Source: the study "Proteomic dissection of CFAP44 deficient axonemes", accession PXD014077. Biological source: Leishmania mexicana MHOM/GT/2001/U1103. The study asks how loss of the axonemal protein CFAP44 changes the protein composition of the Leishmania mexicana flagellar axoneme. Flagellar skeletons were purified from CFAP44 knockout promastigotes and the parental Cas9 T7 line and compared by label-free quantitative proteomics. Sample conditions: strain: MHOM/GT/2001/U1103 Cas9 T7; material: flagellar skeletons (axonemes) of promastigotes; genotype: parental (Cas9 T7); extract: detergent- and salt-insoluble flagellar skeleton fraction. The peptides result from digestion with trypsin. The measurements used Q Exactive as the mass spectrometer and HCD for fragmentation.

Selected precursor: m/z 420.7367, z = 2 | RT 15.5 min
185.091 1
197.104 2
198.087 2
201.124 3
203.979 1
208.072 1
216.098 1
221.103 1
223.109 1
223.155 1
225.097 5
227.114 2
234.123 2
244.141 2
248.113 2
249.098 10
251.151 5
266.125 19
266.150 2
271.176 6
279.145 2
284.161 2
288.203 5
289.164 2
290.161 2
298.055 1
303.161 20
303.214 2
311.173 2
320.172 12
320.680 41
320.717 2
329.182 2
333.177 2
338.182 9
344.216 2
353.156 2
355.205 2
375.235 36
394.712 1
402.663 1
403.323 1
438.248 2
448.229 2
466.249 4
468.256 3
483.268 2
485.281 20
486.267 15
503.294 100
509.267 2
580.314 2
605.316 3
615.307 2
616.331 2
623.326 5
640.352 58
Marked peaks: [(198.087, "int QS-H2O"), (201.124, "b2"), (216.098, "int QS"), (223.155, "int LH-CO"), (251.151, "int LH"), (266.125, "int HQ"), (271.176, "y2-NH3"), (288.203, "y2"), (311.173, "int QSL-H2O"), (320.172, "b3-H2O"), (320.680, "y5 2+"), (329.182, "int QSL"), (338.182, "b3"), (353.156, "int HQS"), (375.235, "y3"), (448.229, "b4-H2O"), (485.281, "y4-H2O"), (486.267, "y4-NH3"), (503.294, "y4"), (623.326, "y5-NH3"), (640.352, "y5")]
Candidate: SLHQSLR, probability 99%
Monoisotopic mass: 839.4613 Da | Precursor error: -3.0 ppm | Intensity explained: 79% | Species: Leishmania mexicana | Stretches of unproven order: S1-L2, L6-R7